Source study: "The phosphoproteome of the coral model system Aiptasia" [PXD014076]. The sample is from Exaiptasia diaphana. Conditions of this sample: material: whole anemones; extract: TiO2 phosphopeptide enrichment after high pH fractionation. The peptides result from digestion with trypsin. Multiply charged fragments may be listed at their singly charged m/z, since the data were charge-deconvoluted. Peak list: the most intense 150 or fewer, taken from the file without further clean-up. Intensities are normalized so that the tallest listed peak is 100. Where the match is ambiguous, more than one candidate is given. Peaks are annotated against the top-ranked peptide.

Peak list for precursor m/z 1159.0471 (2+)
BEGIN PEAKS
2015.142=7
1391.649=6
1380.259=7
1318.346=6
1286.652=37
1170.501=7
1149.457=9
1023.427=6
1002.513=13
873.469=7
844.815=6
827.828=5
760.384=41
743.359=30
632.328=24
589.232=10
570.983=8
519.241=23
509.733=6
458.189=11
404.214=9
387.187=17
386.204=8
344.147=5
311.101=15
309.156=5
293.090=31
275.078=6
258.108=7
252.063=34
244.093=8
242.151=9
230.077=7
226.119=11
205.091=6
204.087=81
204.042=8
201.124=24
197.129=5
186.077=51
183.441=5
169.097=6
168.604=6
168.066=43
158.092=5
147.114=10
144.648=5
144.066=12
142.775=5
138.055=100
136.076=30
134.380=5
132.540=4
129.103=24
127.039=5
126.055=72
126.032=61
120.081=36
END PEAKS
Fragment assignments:
mz,ion
760.38,y6
1286.65,y11
743.36,y6-NH3
129.10,y1-H2O
632.33,y5
201.12,a2
519.24,y4
387.19,y3-NH3
1002.51,y8
458.19,b4
147.11,y1
589.23,b5
404.21,y3
386.20,y3-H2O
873.47,y7
344.15,b3
Peptide candidates: {"DLDNMQSNLGNIEIQLDQEK": "99%"}
Modifications: none; Elemental formula: C95H157N27O38S; Cleavages seen: 11 of 19; Protein's organism: Exaiptasia diaphana; Peptide ends: one end was not made by the enzyme; Order not shown by the fragments: D1-D3, Q6-L9, G10-I12, Q18-E19